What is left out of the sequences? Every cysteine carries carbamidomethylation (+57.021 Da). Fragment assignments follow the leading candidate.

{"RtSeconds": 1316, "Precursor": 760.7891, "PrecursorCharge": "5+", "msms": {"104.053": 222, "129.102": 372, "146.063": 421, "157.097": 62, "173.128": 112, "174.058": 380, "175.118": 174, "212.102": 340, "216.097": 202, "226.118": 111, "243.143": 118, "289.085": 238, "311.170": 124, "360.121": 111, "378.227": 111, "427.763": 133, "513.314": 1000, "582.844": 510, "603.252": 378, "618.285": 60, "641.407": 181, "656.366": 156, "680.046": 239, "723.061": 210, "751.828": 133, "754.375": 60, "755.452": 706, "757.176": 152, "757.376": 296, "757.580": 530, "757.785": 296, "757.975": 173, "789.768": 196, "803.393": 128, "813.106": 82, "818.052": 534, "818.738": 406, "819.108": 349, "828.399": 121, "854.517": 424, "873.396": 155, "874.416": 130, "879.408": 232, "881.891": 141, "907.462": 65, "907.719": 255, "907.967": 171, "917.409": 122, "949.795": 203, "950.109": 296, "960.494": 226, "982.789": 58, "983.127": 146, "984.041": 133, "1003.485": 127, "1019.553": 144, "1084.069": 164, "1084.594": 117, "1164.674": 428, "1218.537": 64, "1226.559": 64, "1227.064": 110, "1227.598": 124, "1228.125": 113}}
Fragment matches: 175.118 is y1; 513.314 is y4; 641.407 is y5; 755.452 is y6; 378.227 is y6(2+); 854.517 is y7; 427.763 is y7(2+); 1164.674 is y10; 582.844 is y10(2+); 984.041 is y18(2+); 656.366 is y18(3+); 1019.553 is y19(2+); 680.046 is y19(3+); 1084.069 is y20(2+); 723.061 is y20(3+); 789.768 is y22(3+); 174.058 is b1; 289.085 is b2; 360.121 is b3; 603.252 is b5; 828.399 is b7; 1218.537 is b11; 881.891 is b16(2+); 917.409 is b17(2+); 1226.559 is b23(2+); 818.052 is b23(3+); 879.408 is b25(3+); 982.789 is b28(3+); 751.828 is b14-18(2+); 873.396 is b16-17(2+); 146.063 is a1; 757.176 is p-18(5+); 757.376 is p-17(5+); 212.102 is int. PN; 216.097 is int. SQ; 243.143 is int. NK; 311.170 is int. PNV; 104.053 is Imm-M; 757.580 is p-17(5+) isotope; 757.785 is p-17(5+) 2nd isotope; 983.127 is b28(3+) isotope; 1227.064 is b23(2+) isotope
Matches:
1. [Acetyl]-MDASRPKSSESQSSLEAPRPGPNPSPNVVNKPLQR | 0.99
Modifications: acetylation on the N-terminus
Matched intensity: 74%
Backbone bonds with an ion: 17 of 34
Observed mass: 3798.909 Da
Stretches of unproven order: S4-R5, P6-K7, S8-S11, Q12-S13, S14-L15, P18-N23, P24-S25, P26-V28, P32-Q34

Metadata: In terms of species, the sample is from Homo sapiens. The sample: material: ejaculated spermatozoa. Protease: trypsin. Fragmentation | HCD.